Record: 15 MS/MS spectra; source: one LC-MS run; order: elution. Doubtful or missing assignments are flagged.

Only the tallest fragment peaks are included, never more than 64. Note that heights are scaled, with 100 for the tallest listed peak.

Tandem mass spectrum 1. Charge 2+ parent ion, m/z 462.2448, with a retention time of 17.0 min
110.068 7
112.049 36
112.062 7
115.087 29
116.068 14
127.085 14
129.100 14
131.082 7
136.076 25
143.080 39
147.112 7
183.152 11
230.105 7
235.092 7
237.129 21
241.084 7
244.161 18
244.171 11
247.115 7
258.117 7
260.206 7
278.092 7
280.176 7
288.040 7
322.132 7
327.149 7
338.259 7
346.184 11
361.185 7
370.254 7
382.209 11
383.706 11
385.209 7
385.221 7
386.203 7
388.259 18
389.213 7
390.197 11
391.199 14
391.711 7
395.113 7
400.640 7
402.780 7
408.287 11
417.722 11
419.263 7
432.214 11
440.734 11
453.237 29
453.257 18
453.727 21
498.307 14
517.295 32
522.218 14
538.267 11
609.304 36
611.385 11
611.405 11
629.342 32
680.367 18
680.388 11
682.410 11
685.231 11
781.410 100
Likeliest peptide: AATYEQIK
Confidence: fair
Measured neutral mass: 922.475 Da
What each peak is: 147.11 [y1+], 388.26 [y3+], 517.30 [y4+], 680.37 [y5+], 781.41 [y6+], 143.08 [b2+], 382.21 [y6-H2O++], 417.72 [y7-H2O++], 115.09 [a2+], 453.24 [prec-H2O++], 453.73 [prec-NH3++], 522.22 [int(TYEQ)], 136.08 [imm Y]

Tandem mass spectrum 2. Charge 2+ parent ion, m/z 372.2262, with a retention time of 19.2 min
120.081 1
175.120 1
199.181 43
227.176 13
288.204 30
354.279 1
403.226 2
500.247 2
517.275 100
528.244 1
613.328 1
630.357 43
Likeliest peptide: ILGGDLR
Confidence: good
Elemental formula: C32H58N10O10; Calculated mass: 742.4337 Da; Species: Cannabis sativa; Measured neutral mass: 742.438 Da
What each peak is: 175.12 [y1+], 288.20 [y2+], 517.28 [y5+], 630.36 [y6+], 227.18 [b2+], 500.25 [y5-NH3+], 613.33 [y6-NH3+], 199.18 [a2+]

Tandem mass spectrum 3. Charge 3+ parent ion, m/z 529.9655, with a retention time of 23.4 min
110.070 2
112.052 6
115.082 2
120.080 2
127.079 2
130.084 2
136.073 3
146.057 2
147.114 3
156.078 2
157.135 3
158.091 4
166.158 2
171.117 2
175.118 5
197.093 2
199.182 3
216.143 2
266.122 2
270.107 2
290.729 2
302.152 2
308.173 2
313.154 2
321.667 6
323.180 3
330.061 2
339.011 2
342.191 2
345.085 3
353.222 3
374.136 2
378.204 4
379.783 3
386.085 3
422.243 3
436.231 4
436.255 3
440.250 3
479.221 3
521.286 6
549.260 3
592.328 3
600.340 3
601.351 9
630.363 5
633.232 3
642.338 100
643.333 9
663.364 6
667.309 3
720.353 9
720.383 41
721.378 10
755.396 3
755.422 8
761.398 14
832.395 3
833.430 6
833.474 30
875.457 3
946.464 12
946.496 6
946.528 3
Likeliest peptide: IGHAAAAAGILPNNAAR
Confidence: firm
Elemental formula: C68H114N24O20; Calculated mass: 1586.8641 Da; Measured neutral mass: 1586.875 Da
What each peak is: 175.12 [y1+], 642.34 [y6+], 321.67 [y6++], 755.42 [y7+], 308.17 [b3+], 521.29 [b6+], 592.33 [b7+], 663.36 [b8+], 720.38 [b9+], 833.47 [b10+], 158.09 [y1-NH3+], 313.15 [y6-NH3++], 323.18 [b8-H2O++], 110.07 [imm H]

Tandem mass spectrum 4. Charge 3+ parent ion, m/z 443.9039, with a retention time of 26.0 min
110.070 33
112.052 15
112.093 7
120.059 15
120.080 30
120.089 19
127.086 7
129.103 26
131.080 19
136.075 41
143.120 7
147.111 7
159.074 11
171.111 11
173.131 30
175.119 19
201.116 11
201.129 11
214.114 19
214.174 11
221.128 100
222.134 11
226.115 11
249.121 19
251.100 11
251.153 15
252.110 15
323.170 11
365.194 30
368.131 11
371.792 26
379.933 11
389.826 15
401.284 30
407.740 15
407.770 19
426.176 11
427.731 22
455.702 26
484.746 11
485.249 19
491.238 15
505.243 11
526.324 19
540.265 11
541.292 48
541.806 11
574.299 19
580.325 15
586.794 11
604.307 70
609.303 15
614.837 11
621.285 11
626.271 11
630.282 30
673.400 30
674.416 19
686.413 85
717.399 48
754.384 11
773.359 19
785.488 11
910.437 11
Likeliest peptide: TFINHISENVR
Confidence: firm
Elemental formula: C58H92N18O18; Calculated mass: 1328.6837 Da; Measured neutral mass: 1328.690 Da
What each peak is: 175.12 [y1+], 604.31 [y5+], 717.40 [y6+], 427.73 [y7++], 484.75 [y8++], 541.29 [y9++], 614.84 [y10++], 249.12 [b2+], 221.13 [a2+], 365.19 [int(INH)], 110.07 [imm H], 120.08 [imm F]

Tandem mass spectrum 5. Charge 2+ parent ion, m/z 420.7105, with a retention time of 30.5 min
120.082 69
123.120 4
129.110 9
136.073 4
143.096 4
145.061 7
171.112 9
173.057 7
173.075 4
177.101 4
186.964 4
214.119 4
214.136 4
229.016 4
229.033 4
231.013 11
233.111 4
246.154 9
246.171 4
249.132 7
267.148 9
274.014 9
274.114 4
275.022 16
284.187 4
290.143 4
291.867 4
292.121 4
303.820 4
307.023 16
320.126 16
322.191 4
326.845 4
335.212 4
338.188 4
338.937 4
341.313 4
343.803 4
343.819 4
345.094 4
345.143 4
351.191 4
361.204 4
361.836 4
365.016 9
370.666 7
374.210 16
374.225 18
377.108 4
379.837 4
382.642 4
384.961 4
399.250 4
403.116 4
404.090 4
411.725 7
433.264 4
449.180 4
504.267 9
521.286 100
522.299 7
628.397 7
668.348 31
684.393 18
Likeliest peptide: no confident match
Measured neutral mass: 839.406 Da

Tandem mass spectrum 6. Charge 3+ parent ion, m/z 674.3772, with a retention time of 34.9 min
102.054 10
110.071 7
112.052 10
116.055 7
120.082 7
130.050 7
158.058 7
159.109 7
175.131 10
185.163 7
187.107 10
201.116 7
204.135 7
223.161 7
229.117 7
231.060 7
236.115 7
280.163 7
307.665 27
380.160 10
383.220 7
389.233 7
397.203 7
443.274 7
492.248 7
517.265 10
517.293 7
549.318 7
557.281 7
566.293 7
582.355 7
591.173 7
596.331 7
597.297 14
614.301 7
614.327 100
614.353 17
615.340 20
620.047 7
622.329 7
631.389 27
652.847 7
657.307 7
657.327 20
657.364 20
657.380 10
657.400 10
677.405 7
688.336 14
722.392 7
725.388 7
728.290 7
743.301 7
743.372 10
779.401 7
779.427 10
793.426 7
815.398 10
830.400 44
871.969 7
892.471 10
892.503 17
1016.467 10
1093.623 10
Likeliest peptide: VTSPHSLGILSVSEPPSSAR
Confidence: good
Elemental formula: C87H145N25O30; Calculated mass: 2020.0589 Da; Measured neutral mass: 2020.110 Da
What each peak is: 517.27 [y5+], 614.33 [y6+], 307.67 [y6++], 743.37 [y7+], 830.40 [y8+], 722.39 [b7+], 779.40 [b8+], 892.50 [b9+], 596.33 [b12++], 597.30 [y6-NH3+], 102.05 [imm E], 110.07 [imm H]

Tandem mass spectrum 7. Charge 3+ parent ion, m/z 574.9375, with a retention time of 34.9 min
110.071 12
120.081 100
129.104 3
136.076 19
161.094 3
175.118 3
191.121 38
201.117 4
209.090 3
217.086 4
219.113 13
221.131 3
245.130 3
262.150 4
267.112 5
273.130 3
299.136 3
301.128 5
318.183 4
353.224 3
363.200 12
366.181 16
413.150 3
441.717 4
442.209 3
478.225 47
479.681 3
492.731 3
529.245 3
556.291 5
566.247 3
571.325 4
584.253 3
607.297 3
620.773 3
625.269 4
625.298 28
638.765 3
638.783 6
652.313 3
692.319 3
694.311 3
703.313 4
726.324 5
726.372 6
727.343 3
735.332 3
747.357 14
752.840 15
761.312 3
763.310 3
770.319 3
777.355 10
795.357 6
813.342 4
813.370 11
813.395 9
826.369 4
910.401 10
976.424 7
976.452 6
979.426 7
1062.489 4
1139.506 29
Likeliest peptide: AFVEHYYSTFDTSR
Confidence: firm
Elemental formula: C79H107N19O25; Calculated mass: 1721.7686 Da; Measured neutral mass: 1721.791 Da
What each peak is: 175.12 [y1+], 262.15 [y2+], 363.20 [y3+], 478.23 [y4+], 625.30 [y5+], 813.37 [y7+], 976.42 [y8+], 1139.51 [y9+], 638.78 [y10++], 703.31 [y11++], 752.84 [y12++], 826.37 [y13++], 219.11 [b2+], 318.18 [b3+], 747.36 [b6+], 910.40 [b7+], 795.36 [y7-H2O+], 694.31 [y11-H2O++], 979.43 [b8-H2O+], 191.12 [a2+], 301.13 [int(HY)], 529.25 [int(VEHY)], 110.07 [imm H], 120.08 [imm F], 136.08 [imm Y]

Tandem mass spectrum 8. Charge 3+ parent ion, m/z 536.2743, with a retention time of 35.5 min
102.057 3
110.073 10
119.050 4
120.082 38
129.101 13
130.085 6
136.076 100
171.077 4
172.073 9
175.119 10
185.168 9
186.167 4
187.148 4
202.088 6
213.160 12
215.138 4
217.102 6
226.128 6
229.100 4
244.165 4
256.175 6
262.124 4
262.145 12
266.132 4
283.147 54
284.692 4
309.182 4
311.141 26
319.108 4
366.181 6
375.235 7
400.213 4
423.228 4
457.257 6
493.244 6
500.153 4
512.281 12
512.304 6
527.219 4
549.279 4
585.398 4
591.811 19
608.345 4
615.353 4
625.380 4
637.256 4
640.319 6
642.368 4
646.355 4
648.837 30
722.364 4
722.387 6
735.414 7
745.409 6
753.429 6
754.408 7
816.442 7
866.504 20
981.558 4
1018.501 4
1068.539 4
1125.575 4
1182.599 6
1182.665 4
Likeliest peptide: YFNGGSDIQLHLDK
Confidence: good
Elemental formula: C72H107N19O23; Calculated mass: 1605.7787 Da; Species: Cannabis sativa; Measured neutral mass: 1605.801 Da
What each peak is: 262.15 [y2+], 512.28 [y4+], 753.43 [y6+], 866.50 [y7+], 1125.58 [y10+], 1182.60 [y11+], 591.81 [y11++], 648.84 [y12++], 722.36 [y13++], 311.14 [b2+], 129.10 [y1-H2O+], 130.09 [y1-NH3+], 608.35 [y5-NH3+], 735.41 [y6-H2O+], 640.32 [y12-NH3++], 283.15 [a2+], 172.07 [int(NG)], 366.18 [int(HLD)], 110.07 [imm H], 120.08 [imm F], 136.08 [imm Y]

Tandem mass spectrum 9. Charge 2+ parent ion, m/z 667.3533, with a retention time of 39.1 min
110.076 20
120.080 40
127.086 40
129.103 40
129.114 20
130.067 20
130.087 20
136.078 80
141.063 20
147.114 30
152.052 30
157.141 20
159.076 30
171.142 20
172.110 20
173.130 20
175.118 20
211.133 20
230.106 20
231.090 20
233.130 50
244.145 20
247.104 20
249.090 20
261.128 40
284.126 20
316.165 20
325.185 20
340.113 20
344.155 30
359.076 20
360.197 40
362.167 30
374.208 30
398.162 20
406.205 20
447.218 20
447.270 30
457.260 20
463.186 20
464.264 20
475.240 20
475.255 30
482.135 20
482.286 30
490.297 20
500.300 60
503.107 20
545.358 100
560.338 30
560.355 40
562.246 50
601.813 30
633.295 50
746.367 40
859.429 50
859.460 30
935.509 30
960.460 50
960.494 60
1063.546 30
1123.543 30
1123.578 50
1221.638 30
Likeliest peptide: LPYTLLADEGNK
Confidence: firm
Elemental formula: C60H96N14O20; Calculated mass: 1332.6925 Da; Measured neutral mass: 1332.692 Da
What each peak is: 147.11 [y1+], 447.22 [y4+], 562.25 [y5+], 633.30 [y6+], 746.37 [y7+], 859.46 [y8+], 960.49 [y9+], 1123.58 [y10+], 374.21 [b3+], 475.26 [b4+], 129.10 [y1-H2O+], 130.09 [y1-NH3+], 601.81 [y11-H2O++], 136.08 [imm Y]

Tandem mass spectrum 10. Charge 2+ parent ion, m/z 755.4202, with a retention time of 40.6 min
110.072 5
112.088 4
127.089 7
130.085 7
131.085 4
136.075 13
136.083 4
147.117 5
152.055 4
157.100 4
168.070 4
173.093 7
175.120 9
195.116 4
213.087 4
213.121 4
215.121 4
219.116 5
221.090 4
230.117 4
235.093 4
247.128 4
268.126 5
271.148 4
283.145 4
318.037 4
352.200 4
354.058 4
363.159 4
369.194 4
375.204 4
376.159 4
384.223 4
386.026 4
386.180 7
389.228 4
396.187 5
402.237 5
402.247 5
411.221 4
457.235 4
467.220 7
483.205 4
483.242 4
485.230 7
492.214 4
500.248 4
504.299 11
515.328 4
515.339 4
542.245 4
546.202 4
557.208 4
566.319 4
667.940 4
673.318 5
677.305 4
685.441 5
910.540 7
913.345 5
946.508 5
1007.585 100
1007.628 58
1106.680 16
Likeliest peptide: ATGSSVPPQGLLGLGR
Confidence: good
Elemental formula: C65H112N20O21; Calculated mass: 1508.8311 Da; Measured neutral mass: 1508.826 Da
What each peak is: 175.12 [y1+], 402.25 [y4+], 515.33 [y5+], 685.44 [y7+], 910.54 [y9+], 1007.59 [y10+], 504.30 [y10++], 1106.68 [y11+], 173.09 [b2+], 230.12 [b3+], 485.23 [b6-H2O+], 112.09 [imm R-NH3]

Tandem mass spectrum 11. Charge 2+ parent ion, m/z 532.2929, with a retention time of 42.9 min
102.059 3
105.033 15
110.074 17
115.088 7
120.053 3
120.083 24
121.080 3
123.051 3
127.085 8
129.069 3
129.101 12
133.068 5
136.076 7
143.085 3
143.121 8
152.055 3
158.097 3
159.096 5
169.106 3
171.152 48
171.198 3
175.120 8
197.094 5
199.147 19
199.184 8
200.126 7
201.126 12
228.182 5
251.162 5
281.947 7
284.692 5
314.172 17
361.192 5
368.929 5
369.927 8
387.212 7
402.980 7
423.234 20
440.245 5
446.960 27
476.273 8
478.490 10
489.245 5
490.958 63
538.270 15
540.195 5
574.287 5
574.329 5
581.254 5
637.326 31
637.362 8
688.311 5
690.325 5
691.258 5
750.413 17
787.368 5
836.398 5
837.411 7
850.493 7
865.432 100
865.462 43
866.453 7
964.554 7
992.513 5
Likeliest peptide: VVDIVDTFR
Confidence: good
Elemental formula: C48H78N12O15; Calculated mass: 1062.5710 Da; Species: Cannabis sativa; Measured neutral mass: 1062.571 Da
What each peak is: 175.12 [y1+], 423.23 [y3+], 538.27 [y4+], 637.33 [y5+], 750.41 [y6+], 865.43 [y7+], 199.15 [b2+], 314.17 [b3+], 171.15 [a2+], 120.08 [imm F]

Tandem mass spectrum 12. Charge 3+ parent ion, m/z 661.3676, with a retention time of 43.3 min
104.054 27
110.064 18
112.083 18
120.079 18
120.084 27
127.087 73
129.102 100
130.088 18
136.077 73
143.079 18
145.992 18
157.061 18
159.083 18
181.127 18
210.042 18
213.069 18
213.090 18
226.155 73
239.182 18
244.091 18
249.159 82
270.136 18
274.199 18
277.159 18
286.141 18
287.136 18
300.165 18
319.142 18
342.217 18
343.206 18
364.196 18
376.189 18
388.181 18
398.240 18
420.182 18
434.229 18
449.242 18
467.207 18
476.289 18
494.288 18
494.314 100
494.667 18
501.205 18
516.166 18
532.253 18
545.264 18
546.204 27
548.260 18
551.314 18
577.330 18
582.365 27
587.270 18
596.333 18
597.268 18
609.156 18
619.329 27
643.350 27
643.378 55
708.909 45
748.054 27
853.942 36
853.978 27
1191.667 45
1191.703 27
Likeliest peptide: YLSSDPKPSVTILFEGTK
Confidence: tentative
Measured neutral mass: 1981.081 Da
What each peak is: 434.23 [y4+], 1191.67 [y11+], 596.33 [y11++], 708.91 [y13++], 277.16 [b2+], 129.10 [y1-H2O+], 130.09 [y1-NH3+], 249.16 [a2+], 120.08 [imm F], 136.08 [imm Y]

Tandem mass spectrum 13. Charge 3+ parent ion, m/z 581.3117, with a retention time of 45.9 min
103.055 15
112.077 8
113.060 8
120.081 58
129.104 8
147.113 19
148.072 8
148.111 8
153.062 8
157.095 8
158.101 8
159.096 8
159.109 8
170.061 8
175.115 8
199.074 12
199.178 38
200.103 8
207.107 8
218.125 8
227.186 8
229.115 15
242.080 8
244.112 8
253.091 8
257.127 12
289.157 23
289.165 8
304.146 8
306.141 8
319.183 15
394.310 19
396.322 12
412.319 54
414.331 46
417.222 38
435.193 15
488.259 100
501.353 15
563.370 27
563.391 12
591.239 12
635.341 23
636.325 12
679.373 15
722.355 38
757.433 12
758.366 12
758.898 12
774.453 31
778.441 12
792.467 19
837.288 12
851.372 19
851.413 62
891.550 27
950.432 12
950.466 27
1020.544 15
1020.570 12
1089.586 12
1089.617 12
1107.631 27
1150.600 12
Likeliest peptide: ILIDHSIVESFAQGGR
Confidence: firm
Elemental formula: C77H124N22O24; Calculated mass: 1740.9159 Da; Measured neutral mass: 1740.913 Da
What each peak is: 289.17 [y3+], 417.22 [y4+], 488.26 [y5+], 722.36 [y7+], 851.41 [y8+], 950.47 [y9+], 1150.60 [y11+], 758.37 [y14++], 679.37 [b6+], 792.47 [b7+], 1020.57 [b9+], 774.45 [b7-H2O+], 1089.59 [b10-H2O+], 199.18 [a2+], 200.10 [int(AQ)], 257.13 [int(AQG)], 120.08 [imm F]

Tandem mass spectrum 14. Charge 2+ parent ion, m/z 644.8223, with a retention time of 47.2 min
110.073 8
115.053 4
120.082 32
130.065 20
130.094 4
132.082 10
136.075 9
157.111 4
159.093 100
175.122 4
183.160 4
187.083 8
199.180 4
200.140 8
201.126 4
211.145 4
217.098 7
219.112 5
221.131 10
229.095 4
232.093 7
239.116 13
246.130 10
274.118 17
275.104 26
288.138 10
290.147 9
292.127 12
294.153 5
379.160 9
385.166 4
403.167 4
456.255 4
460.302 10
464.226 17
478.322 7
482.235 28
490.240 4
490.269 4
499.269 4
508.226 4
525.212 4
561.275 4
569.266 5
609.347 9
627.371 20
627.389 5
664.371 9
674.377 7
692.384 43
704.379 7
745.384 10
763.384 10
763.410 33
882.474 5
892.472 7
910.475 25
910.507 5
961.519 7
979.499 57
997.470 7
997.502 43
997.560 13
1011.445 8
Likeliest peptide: HTVGSPIAFSWS
Confidence: good
Elemental formula: C60H85N15O17; Calculated mass: 1287.6248 Da; Measured neutral mass: 1287.630 Da
What each peak is: 292.13 [y2+], 379.16 [y3+], 239.12 [b2+], 482.24 [b5+], 290.15 [b6++], 763.41 [b8+], 910.48 [b9+], 997.50 [b10+], 274.12 [y2-H2O+], 508.23 [y4-H2O+], 464.23 [b5-H2O+], 561.28 [b6-H2O+], 892.47 [b9-H2O+], 979.50 [b10-H2O+], 211.15 [int(PI)], 219.11 [int(AF)], 110.07 [imm H], 120.08 [imm F], 159.09 [imm W]

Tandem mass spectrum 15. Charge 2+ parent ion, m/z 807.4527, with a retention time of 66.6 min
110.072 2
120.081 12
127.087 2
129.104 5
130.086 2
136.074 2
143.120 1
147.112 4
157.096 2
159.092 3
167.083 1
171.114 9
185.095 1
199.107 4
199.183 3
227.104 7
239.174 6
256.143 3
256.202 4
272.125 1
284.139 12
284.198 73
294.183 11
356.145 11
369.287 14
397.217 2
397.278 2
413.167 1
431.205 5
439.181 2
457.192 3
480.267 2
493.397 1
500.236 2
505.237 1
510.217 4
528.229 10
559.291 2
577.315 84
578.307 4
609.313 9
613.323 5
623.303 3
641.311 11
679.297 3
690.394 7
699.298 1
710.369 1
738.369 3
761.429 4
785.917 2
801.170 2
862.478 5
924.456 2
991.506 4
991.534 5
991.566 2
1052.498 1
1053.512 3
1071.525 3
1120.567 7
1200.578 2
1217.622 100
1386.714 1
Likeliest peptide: LGLIPEETALPWFK
Confidence: firm
Elemental formula: C79H120N16O20; Calculated mass: 1612.8865 Da; Species: Cannabis sativa; Measured neutral mass: 1612.891 Da
What each peak is: 147.11 [y1+], 294.18 [y2+], 480.27 [y3+], 577.32 [y4+], 690.39 [y5+], 761.43 [y6+], 862.48 [y7+], 991.53 [y8+], 1120.57 [y9+], 1217.62 [y10+], 609.31 [y10++], 171.11 [b2+], 284.20 [b3+], 397.28 [b4+], 129.10 [y1-H2O+], 130.09 [y1-NH3+], 1200.58 [y10-NH3+], 143.12 [a2+], 256.20 [a3+], 369.29 [a4+], 199.11 [int(PE-CO)], 227.10 [int(PE)], 256.14 [int(PW-CO)], 284.14 [int(PW)], 356.15 [int(PEE)], 431.21 [int(PWF)], 457.19 [int(PEET)], 528.23 [int(PEETA)], 641.31 [int(PEETAL)], 120.08 [imm F], 159.09 [imm W]

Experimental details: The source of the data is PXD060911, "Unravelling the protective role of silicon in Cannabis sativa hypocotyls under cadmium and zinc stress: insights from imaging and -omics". The biological source of the sample is Cannabis sativa. Sample details: material: hypocotyl; treatment: cadmium + silicon. The protein sample was treated with trypsin for digestion. The instrument in this experiment was TripleTOF 6600; ions were fragmented by CID.